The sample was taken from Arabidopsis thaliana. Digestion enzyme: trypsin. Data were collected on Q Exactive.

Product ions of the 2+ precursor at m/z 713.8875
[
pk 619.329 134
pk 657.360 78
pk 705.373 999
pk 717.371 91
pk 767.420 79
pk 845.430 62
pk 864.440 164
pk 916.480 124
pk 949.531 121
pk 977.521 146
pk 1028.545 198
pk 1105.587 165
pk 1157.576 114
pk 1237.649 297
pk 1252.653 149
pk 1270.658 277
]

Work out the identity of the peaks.
y(6) = 767.420, y(8) +NF = 1028.545, y(9) +E = 1157.576, y(10) +L = 1270.658, b(6) = 717.371, b(7) +F = 864.440, b(8) +I = 977.521, b(9) +Q = 1105.587, b(10) +F = 1252.653, a(8) = 949.531, precursor-NH3++ = 705.373

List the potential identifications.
{"RLENFGFIQFR": "secure"}

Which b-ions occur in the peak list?
b6, b7, b8, b9 and b10.

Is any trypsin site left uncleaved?
After R1; 1 in total.

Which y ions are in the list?
y6, y8, y9 and y10.